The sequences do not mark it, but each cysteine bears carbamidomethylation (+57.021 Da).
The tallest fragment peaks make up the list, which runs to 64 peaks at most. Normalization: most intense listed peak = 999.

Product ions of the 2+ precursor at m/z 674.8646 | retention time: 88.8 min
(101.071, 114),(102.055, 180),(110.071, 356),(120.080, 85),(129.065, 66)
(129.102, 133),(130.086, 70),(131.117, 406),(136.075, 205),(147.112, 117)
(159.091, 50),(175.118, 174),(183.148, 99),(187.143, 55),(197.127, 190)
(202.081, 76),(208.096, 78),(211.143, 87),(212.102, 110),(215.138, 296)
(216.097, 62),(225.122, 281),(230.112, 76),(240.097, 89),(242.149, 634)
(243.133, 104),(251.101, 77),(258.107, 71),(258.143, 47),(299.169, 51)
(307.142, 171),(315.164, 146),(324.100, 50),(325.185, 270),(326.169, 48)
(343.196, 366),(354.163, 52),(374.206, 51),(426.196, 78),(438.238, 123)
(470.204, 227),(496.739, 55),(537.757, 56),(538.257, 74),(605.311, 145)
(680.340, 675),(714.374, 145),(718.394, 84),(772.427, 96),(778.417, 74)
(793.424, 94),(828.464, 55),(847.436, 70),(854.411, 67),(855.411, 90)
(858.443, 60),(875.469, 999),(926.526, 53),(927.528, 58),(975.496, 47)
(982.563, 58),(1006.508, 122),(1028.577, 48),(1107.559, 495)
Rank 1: LQSNLIPIYCK (90%)
PTMs: only the fixed ones
Theoretical neutral mass: 1347.7221 Da
Intensity explained: 31%
Backbone bonds with an ion: 6 of 10
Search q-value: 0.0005
Protein match: Sodium/potassium-transporting ATPase subunit beta (ATP1B1, A0A671UZW6)
Position in protein: 204-214
Species: Sparus aurata
Precursor neutral mass: 1347.715 Da
Order not fixed by the main ion series: L1-Q2, S3-L5, P7-I8
Peak labels: [(101.071, "Q immonium"), (129.102, "y1-H2O+"), (130.086, "y1-NH3+"), (136.075, "Y immonium"), (147.112, "y1+"), (225.122, "b2-NH3+"), (242.149, "b2+"), (307.142, "y2+"), (315.164, "int SNL"), (374.206, "int PIY"), (426.196, "b4-NH3+"), (470.204, "y3+"), (680.340, "y5+"), (793.424, "y6+")]

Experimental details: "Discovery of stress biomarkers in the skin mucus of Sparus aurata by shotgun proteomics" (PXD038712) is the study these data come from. The biological material was derived from Sparus aurata. Proteins were proteolysed with trypsin. The spectra were recorded on Q Exactive.